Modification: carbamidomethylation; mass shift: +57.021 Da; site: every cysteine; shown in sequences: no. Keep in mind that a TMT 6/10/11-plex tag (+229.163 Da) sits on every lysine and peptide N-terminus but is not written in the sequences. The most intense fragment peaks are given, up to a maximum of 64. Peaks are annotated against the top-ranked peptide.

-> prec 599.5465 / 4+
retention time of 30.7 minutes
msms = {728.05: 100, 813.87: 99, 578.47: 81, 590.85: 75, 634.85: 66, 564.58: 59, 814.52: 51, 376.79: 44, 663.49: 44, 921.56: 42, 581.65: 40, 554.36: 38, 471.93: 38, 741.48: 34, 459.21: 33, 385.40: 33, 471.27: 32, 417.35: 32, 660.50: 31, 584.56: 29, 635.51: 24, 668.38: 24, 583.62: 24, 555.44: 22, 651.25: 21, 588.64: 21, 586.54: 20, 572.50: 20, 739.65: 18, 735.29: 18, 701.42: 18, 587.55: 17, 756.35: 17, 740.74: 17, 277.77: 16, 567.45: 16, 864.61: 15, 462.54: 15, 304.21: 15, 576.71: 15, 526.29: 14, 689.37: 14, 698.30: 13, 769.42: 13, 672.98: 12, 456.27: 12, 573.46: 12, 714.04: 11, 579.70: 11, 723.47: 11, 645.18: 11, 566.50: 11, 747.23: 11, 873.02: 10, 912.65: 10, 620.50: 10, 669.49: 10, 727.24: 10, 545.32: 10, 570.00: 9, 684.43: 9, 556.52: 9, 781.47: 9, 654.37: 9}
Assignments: y2 304.21, y10^3+ 376.79, y6^2+ 385.40, y3 417.35, b7^2+ 471.93, b3 545.32, y4 554.36, y10^2+ 564.58, b11^2+ 634.85, b18^3+ 660.50, b12^2+ 663.49, y5 668.38, y5 M+1 669.49, b5 689.37, b13^2+ 728.05, b14^2+ 756.35, y6 769.42, b15^2+ 813.87, b16^2+ 864.61, b17^2+ 921.56
Peptide matches:
1. DVTGSPRPGGDGEGDTNHIER (confidence 99%)
Modified residues: only the fixed ones
Molecular formula: C94[13C]4H156N31[15N]O38
Calculated mass: 2394.1363 Da
Organism: Homo sapiens
Observed mass: 2394.157 Da
Order not shown by the fragments: D1-T3, G4-S5, P6-R7, P8-D11, E20-R21

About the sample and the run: Species: Homo sapiens. Recorded for this sample: material: formalin-fixed paraffin-embedded tumour tissue; clinical group: soft tissue sarcoma; mixed: 10 sarcoma patient samples plus pooled reference; fraction: high-pH fraction 04. Protease for the digest: trypsin. Fragmentation by CID; spectra measured on Orbitrap Fusion Lumos. Low-resolution MS/MS; allow 0.5 m/z on fragment masses.